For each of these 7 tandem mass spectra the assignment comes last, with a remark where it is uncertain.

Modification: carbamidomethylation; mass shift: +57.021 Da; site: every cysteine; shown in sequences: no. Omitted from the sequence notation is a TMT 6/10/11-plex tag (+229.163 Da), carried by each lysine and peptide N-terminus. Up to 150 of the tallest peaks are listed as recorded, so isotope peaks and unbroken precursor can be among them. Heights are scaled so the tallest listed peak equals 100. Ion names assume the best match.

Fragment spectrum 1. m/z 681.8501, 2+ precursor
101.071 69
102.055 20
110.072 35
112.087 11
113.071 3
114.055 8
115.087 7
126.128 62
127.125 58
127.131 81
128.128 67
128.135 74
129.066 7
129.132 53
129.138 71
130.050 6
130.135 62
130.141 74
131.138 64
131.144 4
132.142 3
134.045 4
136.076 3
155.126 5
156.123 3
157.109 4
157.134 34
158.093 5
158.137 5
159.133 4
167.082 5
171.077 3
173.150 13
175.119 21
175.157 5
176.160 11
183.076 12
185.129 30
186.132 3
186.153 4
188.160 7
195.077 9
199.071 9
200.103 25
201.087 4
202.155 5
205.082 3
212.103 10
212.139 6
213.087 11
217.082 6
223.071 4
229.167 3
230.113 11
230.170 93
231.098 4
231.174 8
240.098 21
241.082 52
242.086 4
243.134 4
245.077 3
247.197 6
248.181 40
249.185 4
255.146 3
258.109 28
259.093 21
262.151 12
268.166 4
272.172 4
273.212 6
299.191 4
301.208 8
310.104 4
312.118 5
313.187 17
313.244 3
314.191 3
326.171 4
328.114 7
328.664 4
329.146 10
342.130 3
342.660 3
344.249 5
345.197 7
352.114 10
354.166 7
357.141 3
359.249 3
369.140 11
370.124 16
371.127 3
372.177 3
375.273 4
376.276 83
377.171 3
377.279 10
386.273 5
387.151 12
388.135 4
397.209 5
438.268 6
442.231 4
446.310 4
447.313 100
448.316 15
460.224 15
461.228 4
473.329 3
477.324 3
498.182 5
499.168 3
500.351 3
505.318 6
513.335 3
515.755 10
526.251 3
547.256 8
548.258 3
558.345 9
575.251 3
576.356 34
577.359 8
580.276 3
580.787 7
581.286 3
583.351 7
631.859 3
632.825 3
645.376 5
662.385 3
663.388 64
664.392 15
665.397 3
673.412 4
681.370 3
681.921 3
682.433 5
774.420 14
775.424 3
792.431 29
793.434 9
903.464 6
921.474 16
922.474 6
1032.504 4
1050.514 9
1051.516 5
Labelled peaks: 376.28 -> y1 +K; 447.31 -> y2 +A; 576.36 -> y3 +E; 663.39 -> y4 +S; 359.25 -> y1-NH3; 558.35 -> y3-H2O; 645.38 -> y4-H2O; 774.42 -> y5-NH3; 101.07 -> imm. Q; 102.06 -> imm. E; 136.08 -> imm. Y; 230.17 -> tag ion; 126.13 -> reporter; 127.13 -> reporter; 127.13 -> reporter; 128.13 -> reporter; 128.14 -> reporter; 129.13 -> reporter; 129.14 -> reporter; 130.14 -> reporter; 130.14 -> reporter; 131.14 -> reporter; 131.14 -> reporter; 132.14 -> reporter+i; 231.17 -> tag ion+i; 377.28 -> y1+i; 448.32 -> y2+i; 577.36 -> y3+i; 664.39 -> y4+i; 665.40 -> y4+2i; 775.42 -> y5-NH3+i
Putative peptide: VY(ph)QSEAK (75%); else VYQS(ph)EAK (10%)
Localization is not certain.
Protein match: Zinc finger and BTB domain-containing protein 41 (ZBTB41, Q5SVQ8); Neutral mass: 1361.686 Da

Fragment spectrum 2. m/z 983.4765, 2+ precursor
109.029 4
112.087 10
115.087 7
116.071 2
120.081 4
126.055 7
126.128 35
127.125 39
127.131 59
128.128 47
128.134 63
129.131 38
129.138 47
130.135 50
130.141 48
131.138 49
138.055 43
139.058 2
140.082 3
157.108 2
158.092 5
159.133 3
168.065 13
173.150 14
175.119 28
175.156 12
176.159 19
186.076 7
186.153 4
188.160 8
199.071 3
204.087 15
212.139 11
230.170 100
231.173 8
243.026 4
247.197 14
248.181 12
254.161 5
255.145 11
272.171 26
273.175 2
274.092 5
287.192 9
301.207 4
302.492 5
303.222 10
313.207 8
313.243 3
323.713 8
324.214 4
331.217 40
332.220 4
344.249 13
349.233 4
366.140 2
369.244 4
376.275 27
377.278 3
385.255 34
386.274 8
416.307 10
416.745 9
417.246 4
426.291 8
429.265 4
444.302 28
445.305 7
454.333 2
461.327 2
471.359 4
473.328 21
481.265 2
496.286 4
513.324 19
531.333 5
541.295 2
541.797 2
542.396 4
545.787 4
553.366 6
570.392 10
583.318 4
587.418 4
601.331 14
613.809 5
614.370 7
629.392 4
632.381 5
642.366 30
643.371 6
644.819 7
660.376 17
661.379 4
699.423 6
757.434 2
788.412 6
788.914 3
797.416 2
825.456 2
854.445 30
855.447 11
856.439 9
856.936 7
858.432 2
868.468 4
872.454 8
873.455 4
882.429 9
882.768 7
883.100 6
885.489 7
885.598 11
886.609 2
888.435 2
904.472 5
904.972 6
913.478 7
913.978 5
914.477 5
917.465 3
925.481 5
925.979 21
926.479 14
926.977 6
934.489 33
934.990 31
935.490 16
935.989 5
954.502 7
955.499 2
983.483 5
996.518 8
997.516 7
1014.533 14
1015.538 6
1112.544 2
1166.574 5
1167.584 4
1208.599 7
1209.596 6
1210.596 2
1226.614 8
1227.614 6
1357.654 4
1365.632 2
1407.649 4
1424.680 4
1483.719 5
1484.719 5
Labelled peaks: 175.12 -> y1 +R; 272.17 -> y2 +P; 385.26 -> y3 +L; 601.33 -> y5 +SE; 757.43 -> y6 +R; 885.49 -> y7 +Q; 1014.53 -> y8 +E; 1226.61 -> y10 +PD; 613.81 -> y10²⁺; 331.22 -> b1 +T; 444.30 -> b2 +I; 1365.63 -> b9; 157.11 -> y1-H2O; 158.09 -> y1-NH3; 254.16 -> y2-H2O; 255.15 -> y2-NH3; 496.29 -> y4-H2O; 868.47 -> y7-NH3; 996.52 -> y8-H2O; 1208.60 -> y10-H2O; 1424.68 -> y12-H3PO4; 426.29 -> b2-H2O; 513.32 -> b3-H3PO4; 642.37 -> b4-H3PO4; 854.45 -> b6-H3PO4; 1483.72 -> b11-H3PO4; 303.22 -> a1; 416.31 -> a2; 934.49 -> precursor-H3PO4²⁺; 983.48 -> precursor²⁺; 112.09 -> imm. R-NH3; 230.17 -> tag ion; 126.13 -> reporter; 127.13 -> reporter; 127.13 -> reporter; 128.13 -> reporter; 128.13 -> reporter; 129.13 -> reporter; 129.14 -> reporter; 130.14 -> reporter; 130.14 -> reporter; 131.14 -> reporter; 231.17 -> tag ion+i; 273.18 -> y2+i; 332.22 -> b1+i; 445.31 -> b2+i; 643.37 -> b4-H3PO4+i; 855.45 -> b6-H3PO4+i; 856.44 -> b6-H3PO4+2i; 934.99 -> precursor-H3PO4²⁺+i; 935.49 -> precursor-H3PO4²⁺+2i; 935.99 -> precursor-H3PO4²⁺+3i; 997.52 -> y8-H2O+i; 1015.54 -> y8+i; 1209.60 -> y10-H2O+i; 1210.60 -> y10-H2O+2i; 1227.61 -> y10+i; 1484.72 -> b11-H3PO4+i
Putative peptide: TIS(ph)EPDEQRSELPR (90%); else TISEPDEQRS(ph)ELPR (5%)
Localization is not certain.
Modifications: phosphorylation on S3; Formula: C76[13C]4H134N22[15N]O32P; Protein match: Tight junction protein ZO-3 (TJP3, O95049); Neutral mass: 1964.938 Da

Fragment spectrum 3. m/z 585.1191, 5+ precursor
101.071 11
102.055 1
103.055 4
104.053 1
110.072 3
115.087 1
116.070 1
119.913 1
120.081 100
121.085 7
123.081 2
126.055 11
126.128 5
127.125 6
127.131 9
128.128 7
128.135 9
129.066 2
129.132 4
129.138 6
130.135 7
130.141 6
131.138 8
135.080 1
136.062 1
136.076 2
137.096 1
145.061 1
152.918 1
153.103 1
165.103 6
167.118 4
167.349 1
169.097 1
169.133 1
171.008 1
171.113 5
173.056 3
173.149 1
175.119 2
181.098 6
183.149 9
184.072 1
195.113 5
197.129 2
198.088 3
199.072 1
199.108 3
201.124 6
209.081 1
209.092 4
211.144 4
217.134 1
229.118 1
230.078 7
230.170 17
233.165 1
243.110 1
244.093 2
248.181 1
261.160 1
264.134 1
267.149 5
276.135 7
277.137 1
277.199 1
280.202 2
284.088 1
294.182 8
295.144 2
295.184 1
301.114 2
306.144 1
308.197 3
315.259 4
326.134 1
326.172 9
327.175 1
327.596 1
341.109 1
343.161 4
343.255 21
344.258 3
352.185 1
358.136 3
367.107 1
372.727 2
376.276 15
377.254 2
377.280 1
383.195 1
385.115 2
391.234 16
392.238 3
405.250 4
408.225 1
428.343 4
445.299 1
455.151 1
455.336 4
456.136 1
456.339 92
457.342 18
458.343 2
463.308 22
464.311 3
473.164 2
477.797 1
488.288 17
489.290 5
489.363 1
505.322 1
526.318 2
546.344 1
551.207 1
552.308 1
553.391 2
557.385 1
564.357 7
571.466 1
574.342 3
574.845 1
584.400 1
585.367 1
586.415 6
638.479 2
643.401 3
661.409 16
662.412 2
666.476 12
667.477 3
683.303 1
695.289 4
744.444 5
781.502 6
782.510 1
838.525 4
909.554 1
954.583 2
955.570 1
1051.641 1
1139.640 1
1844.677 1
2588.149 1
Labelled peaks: nothing assigned
Putative peptide: unknown
Neutral mass: 2920.559 Da

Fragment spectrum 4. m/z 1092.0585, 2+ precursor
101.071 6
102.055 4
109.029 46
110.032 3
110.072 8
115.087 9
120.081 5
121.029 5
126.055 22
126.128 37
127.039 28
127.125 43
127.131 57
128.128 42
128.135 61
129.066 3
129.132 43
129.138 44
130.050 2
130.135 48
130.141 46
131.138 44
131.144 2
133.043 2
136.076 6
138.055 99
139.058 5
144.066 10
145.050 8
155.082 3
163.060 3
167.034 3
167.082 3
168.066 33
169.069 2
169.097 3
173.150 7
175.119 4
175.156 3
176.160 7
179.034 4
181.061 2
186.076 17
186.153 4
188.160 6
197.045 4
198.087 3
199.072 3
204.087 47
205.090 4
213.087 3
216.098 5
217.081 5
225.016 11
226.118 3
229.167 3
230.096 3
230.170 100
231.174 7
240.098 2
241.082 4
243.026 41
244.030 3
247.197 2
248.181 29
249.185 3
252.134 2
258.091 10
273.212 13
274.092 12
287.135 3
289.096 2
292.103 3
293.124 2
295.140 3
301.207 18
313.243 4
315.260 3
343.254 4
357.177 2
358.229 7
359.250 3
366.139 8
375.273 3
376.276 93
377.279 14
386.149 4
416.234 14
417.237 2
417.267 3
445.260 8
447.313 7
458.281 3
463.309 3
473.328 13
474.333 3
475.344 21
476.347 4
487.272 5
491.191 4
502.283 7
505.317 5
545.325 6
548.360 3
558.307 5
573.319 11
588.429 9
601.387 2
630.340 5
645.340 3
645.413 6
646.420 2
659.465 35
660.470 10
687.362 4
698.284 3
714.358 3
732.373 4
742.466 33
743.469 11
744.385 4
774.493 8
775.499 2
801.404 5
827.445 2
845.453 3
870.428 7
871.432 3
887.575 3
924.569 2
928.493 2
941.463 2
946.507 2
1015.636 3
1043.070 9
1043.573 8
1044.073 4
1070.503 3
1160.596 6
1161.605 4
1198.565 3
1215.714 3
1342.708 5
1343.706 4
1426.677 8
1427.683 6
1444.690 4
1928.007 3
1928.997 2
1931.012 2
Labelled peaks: 376.28 -> y1 +K; 475.34 -> y2 +V; 588.43 -> y3 +L; 659.47 -> y4 +A; 774.49 -> y5 +D; 887.58 -> y6 +L; 1015.64 -> y7 +Q; 1215.71 -> y9 +AE; 301.21 -> b1 +A; 358.23 -> b2 +G; 445.26 -> b3 +S; 502.28 -> b4 +G; 573.32 -> b5 +A; 630.34 -> b6 +G; 687.36 -> b7 +G; 744.39 -> b8 +G; 801.40 -> b9 +G; 359.25 -> y1-NH3; 870.43 -> b10-H3PO4; 941.46 -> b11-H3PO4; 1070.50 -> b12-H3PO4; 1198.57 -> b13-H3PO4; 1426.68 -> b15-H3PO4; 273.21 -> a1; 417.27 -> a3; 545.33 -> a5; 1043.07 -> precursor-H3PO4²⁺; 198.09 -> internal SGA-H2O; 216.10 -> internal SGA; 357.18 -> internal QLD; 101.07 -> imm. Q; 102.06 -> imm. E; 230.17 -> tag ion; 126.13 -> reporter; 127.13 -> reporter; 127.13 -> reporter; 128.13 -> reporter; 128.14 -> reporter; 129.13 -> reporter; 129.14 -> reporter; 130.14 -> reporter; 130.14 -> reporter; 131.14 -> reporter; 131.14 -> reporter; 231.17 -> tag ion+i; 377.28 -> y1+i; 476.35 -> y2+i; 660.47 -> y4+i; 775.50 -> y5+i; 871.43 -> b10-H3PO4+i; 1043.57 -> precursor-H3PO4²⁺+i; 1044.07 -> precursor-H3PO4²⁺+2i; 1427.68 -> b15-H3PO4+i
Putative peptide: AGSGAGGGGS(ph)AEQLDALVK (99%)
Modifications: phosphorylation on S10; Formula: C83[13C]8H154N23[15N]2O34P; Protein match: Glutaredoxin-related protein 5, mitochondrial (GLRX5, Q86SX6); Neutral mass: 2182.102 Da

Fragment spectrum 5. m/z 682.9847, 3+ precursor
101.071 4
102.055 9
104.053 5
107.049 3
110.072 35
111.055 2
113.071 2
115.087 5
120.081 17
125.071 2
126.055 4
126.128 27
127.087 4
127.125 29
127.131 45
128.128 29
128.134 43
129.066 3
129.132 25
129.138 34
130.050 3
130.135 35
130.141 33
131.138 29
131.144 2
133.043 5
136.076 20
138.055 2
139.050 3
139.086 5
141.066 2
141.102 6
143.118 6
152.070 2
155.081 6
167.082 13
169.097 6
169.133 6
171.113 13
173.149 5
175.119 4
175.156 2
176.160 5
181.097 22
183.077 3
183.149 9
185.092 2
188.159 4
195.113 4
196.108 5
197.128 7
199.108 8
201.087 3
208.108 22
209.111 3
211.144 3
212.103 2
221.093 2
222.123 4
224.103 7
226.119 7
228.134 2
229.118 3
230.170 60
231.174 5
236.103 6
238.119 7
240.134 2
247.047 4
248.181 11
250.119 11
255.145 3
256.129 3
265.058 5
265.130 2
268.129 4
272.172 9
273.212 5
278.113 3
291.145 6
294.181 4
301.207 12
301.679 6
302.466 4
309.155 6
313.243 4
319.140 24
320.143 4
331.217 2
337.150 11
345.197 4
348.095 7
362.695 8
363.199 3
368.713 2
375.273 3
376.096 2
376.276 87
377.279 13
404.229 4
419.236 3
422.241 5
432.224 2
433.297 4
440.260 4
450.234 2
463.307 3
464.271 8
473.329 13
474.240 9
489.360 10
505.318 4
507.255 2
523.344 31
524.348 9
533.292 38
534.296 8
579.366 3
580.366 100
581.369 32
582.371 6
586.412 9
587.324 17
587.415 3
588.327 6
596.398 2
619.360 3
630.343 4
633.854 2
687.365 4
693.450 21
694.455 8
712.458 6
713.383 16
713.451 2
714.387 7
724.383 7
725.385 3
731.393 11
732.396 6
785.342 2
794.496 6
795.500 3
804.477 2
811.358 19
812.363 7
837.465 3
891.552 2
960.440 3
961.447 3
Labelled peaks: 376.28 -> y1 +K; 523.34 -> y2 +F; 580.37 -> y3 +G; 693.45 -> y4 +L; 794.50 -> y5 +T; 891.55 -> y6 +P; 301.21 -> b1 +A; 464.27 -> b2 +Y; 533.29 -> b3-H3PO4; 630.34 -> b4-H3PO4; 731.39 -> b5-H3PO4; 811.36 -> b5-H2O; 273.21 -> a1; 120.08 -> imm. F; 133.04 -> imm. C(cam); 136.08 -> imm. Y; 230.17 -> tag ion; 126.13 -> reporter; 127.13 -> reporter; 127.13 -> reporter; 128.13 -> reporter; 128.13 -> reporter; 129.13 -> reporter; 129.14 -> reporter; 130.14 -> reporter; 130.14 -> reporter; 131.14 -> reporter; 131.14 -> reporter; 231.17 -> tag ion+i; 377.28 -> y1+i; 524.35 -> y2+i; 534.30 -> b3-H3PO4+i; 581.37 -> y3+i; 582.37 -> y3+2i; 694.46 -> y4+i; 732.40 -> b5-H3PO4+i; 795.50 -> y5+i; 812.36 -> b5-H2O+i
Putative peptide: AYS(ph)PTCS(ph)PTLGFK (95%)
Modifications: phosphorylation on S3 and phosphorylation on S7; Formula: C80[13C]8H139N17[15N]2O30P2S; Protein match: Transcription factor Gibbin (AHDC1, Q5TGY3); Neutral mass: 2045.932 Da

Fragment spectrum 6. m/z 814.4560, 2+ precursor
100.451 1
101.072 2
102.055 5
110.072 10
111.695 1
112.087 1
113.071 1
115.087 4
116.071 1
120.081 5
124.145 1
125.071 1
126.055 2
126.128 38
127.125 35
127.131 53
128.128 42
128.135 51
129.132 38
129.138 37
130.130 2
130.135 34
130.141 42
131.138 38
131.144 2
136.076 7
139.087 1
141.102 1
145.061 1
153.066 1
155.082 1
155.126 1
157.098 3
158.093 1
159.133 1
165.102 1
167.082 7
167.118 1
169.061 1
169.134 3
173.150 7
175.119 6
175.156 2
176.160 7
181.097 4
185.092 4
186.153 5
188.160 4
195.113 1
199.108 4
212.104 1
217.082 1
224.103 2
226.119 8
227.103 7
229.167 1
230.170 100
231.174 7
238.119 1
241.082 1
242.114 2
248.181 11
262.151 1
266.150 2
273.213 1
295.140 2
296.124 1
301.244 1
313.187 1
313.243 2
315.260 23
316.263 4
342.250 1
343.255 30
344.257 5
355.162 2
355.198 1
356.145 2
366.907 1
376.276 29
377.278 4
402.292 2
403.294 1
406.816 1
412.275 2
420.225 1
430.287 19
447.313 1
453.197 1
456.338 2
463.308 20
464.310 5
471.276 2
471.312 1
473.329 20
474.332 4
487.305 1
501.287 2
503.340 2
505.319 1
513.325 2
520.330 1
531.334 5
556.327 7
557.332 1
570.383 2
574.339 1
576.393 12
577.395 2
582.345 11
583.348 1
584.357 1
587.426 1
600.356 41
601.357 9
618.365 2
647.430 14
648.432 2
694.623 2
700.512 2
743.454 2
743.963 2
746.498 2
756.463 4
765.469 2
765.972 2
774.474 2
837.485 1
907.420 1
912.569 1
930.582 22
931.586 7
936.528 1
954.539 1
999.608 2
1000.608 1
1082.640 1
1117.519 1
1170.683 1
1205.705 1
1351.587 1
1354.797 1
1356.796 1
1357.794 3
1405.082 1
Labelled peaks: 376.28 -> y1 +K; 463.31 -> y2 +S; 576.39 -> y3 +L; 647.43 -> y4 +A; 746.50 -> y5 +V; 930.58 -> y7 +PS; 343.26 -> b1 +I; 430.29 -> b2 +S; 531.33 -> b3 +T; 912.57 -> y7-H2O; 999.61 -> y8-H3PO4; 412.28 -> b2-H2O; 513.33 -> b3-H2O; 600.36 -> b4-H3PO4; 954.54 -> b8-H3PO4; 315.26 -> a1; 402.29 -> a2; 503.34 -> a3; 765.47 -> precursor-H3PO4²⁺; 157.10 -> internal PS-CO; 167.08 -> internal PS-H2O; 185.09 -> internal PS; 355.20 -> internal PSVA; 230.17 -> tag ion; 126.13 -> reporter; 127.13 -> reporter; 127.13 -> reporter; 128.13 -> reporter; 128.14 -> reporter; 129.13 -> reporter; 129.14 -> reporter; 130.13 -> reporter; 130.14 -> reporter; 130.14 -> reporter; 131.14 -> reporter; 131.14 -> reporter; 231.17 -> tag ion+i; 316.26 -> a1+i; 344.26 -> b1+i; 377.28 -> y1+i; 464.31 -> y2+i; 577.40 -> y3+i; 601.36 -> b4-H3PO4+i; 648.43 -> y4+i; 765.97 -> precursor-H3PO4²⁺+i; 931.59 -> y7+i; 1000.61 -> y8-H3PO4+i
Putative peptide: ISTS(ph)PSVALSK (98%)
Modifications: phosphorylation on S4; Formula: C63[13C]8H125N14[15N]2O24P; Protein match: BCL-6 corepressor (BCOR, Q6W2J9); Neutral mass: 1626.897 Da

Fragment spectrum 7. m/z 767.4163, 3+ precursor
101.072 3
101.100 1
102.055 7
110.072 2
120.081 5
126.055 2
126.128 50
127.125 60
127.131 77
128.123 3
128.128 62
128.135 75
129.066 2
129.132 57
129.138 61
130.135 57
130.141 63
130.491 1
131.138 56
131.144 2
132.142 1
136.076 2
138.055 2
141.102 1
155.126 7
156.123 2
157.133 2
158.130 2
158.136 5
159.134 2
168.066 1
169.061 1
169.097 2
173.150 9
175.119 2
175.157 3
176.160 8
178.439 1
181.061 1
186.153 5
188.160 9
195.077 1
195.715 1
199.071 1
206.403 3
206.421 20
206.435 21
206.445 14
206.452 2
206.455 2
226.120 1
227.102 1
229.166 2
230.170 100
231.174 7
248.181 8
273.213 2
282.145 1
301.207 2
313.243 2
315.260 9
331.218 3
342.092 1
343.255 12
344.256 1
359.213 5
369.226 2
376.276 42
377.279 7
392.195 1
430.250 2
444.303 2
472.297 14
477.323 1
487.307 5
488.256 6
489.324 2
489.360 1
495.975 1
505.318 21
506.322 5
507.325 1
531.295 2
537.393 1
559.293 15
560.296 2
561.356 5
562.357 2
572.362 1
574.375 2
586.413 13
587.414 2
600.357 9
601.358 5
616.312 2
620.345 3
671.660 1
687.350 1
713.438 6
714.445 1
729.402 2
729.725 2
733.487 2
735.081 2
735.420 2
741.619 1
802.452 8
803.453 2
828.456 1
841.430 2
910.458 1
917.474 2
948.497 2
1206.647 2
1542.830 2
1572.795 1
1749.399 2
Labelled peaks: 376.28 -> y1 +K; 505.32 -> y2 +E; 620.35 -> y3 +D; 343.26 -> b1 +L; 472.30 -> b2 +E; 600.36 -> b3 +Q; 713.44 -> b4 +I; 487.31 -> y2-H2O; 802.45 -> y5-H3PO4; 917.47 -> y6-H3PO4; 315.26 -> a1; 444.30 -> a2; 572.36 -> a3; 101.07 -> imm. Q; 102.06 -> imm. E; 230.17 -> tag ion; 126.13 -> reporter; 127.13 -> reporter; 127.13 -> reporter; 128.12 -> reporter; 128.13 -> reporter; 128.14 -> reporter; 129.13 -> reporter; 129.14 -> reporter; 130.14 -> reporter; 130.14 -> reporter; 131.14 -> reporter; 131.14 -> reporter; 132.14 -> reporter+i; 231.17 -> tag ion+i; 344.26 -> b1+i; 377.28 -> y1+i; 506.32 -> y2+i; 507.33 -> y2+2i; 601.36 -> b3+i; 714.45 -> b4+i; 803.45 -> y5-H3PO4+i
Putative peptide: LEQIQSKDS(ph)LDEK (95%)
Modifications: phosphorylation on S9; Formula: C88[13C]12H170N20[15N]3O35P; Protein match: Activating transcription factor 7-interacting protein 1 (ATF7IP, Q6VMQ6); Neutral mass: 2299.227 Da

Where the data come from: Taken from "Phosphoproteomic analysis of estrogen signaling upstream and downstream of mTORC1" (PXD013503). Sample organism: Homo sapiens. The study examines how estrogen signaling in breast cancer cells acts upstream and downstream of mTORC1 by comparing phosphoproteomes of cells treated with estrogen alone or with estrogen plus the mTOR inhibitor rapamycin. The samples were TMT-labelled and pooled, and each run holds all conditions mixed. These spectra were measured on Q Exactive.